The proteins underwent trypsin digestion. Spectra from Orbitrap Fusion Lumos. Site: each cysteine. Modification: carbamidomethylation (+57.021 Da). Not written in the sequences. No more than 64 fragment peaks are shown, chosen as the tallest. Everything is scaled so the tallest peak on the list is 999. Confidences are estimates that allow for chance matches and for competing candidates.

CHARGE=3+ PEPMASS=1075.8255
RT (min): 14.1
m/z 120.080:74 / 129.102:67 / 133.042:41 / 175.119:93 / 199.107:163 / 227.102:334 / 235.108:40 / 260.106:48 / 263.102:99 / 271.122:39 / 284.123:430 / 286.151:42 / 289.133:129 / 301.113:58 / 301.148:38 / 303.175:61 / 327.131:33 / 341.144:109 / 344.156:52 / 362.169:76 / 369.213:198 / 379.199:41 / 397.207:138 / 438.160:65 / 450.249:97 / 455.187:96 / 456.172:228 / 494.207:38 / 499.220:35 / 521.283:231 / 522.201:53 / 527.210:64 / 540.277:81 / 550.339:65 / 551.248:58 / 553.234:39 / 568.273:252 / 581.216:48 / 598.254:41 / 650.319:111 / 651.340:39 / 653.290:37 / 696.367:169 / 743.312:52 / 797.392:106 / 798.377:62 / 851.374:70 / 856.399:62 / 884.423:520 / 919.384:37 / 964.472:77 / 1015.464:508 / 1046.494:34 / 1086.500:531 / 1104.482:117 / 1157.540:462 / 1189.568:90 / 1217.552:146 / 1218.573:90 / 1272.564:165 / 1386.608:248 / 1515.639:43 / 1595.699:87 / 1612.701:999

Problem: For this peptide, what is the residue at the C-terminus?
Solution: R = arginine.

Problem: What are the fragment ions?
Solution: 175.12 is y1, 303.18 is y2, 450.25 is y3, 521.28 is y4, 650.32 is y5, 797.39 is y6, 884.42 is y7, 1015.46 is y8, 1086.50 is y9, 1157.54 is y10, 1272.56 is y11, 1386.61 is y12, 1515.64 is y13, 1612.70 is y14, 263.10 is b2, 362.17 is b3, 522.20 is b4, 919.38 is b8, 1104.48 is b10, 1217.55 is b11, 286.15 is y2-NH3, 344.16 is b3-H2O, 798.38 is b15-H2O++, 235.11 is a2, 494.21 is a4, 1189.57 is a11, 199.11 is PE-CO internal, 227.10 is PE internal, 260.11 is VC internal, 284.12 is PEG internal, 289.13 is CK internal, 301.11 is DGQ internal, 327.13 is PGDG internal, 341.14 is PEN internal, 397.21 is LPEG internal, 455.19 is PGDGQ internal, 456.17 is PEND internal, 527.21 is PENDA internal, 568.27 is PGDGQL internal, 120.08 is Imm-F, 133.04 is Imm-C(cam)

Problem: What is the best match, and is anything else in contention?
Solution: FDVCKPGDGQLPEGLPENDAAMSFEAFQR (confidence 0.99)

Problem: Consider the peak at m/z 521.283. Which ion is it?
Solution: m/z 521.283 = y4; the last 4 residues (AFQR), charge 1+.

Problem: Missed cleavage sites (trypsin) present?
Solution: Count: 0.

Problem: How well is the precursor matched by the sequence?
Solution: The calculated m/z equals 1075.8254; accordingly, the error equals +0.1 ppm.

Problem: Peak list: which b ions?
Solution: b2, b3, b4, b8, b10 and b11.